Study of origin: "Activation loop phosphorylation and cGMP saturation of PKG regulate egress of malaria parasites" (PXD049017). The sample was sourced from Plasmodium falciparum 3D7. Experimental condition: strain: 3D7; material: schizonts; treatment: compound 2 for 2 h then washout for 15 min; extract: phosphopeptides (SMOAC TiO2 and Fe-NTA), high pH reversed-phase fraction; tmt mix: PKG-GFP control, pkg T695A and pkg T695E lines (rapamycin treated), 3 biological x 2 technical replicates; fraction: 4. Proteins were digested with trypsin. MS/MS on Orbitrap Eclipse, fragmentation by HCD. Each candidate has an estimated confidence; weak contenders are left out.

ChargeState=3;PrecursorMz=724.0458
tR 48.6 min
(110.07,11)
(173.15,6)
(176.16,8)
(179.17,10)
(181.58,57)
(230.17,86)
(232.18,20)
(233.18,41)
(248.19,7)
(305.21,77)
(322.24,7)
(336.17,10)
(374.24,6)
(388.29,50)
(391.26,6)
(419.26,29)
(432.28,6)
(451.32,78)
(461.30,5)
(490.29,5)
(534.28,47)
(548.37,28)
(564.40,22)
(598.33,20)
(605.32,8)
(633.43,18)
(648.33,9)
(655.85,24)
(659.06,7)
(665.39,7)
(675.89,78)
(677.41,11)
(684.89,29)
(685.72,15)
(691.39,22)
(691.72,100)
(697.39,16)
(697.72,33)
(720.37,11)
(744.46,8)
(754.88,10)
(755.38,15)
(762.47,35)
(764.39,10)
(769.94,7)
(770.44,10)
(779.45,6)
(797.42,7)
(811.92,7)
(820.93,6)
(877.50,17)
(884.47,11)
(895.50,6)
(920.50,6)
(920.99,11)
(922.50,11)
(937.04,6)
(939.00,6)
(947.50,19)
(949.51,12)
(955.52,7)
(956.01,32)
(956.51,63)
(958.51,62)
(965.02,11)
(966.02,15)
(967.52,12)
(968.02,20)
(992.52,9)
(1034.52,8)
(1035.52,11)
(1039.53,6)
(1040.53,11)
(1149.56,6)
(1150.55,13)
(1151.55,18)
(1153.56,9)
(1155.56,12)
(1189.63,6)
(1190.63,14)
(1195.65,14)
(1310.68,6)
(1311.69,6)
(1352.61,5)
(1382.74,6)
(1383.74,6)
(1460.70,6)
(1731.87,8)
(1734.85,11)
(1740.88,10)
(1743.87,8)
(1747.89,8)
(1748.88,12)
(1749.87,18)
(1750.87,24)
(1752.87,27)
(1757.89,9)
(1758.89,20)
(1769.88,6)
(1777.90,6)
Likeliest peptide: [+304.2071]-NDNK[+304.2071]DDES[+79.9663]LK[+304.2071] (99%)
PTMs: a TMTpro tag on the N-terminus, a TMTpro tag on K4, phosphorylation on S8 and a TMTpro tag on K10; Mass error: +0.9 ppm; Intensity explained: 28%; Cleavages seen: 8 of 9; From protein: WD repeat-containing protein, putative (PF3D7_1218900, Q8I5L8); Species: Plasmodium falciparum; Residues whose order the peaks leave open: K4-D5
Peak annotations:
305.21,cleaved tag
391.26,a1
419.26,b1
451.32,y1
534.28,b2
564.40,y2
598.33,b5++
633.43,y3-H3PO4
648.33,b3
655.85,b6++
691.39,parent-H3PO4+++
720.37,b7++
754.88,b8-H3PO4++
755.38,b8-H3PO4++ iso1
762.47,y4-H3PO4
769.94,y8-H3PO4++
770.44,y8-H3PO4++ iso1
877.50,y5-H3PO4
992.52,y6-H3PO4
1195.65,b5
1310.68,b6
1311.69,b6 iso1
1734.85,y9-NH3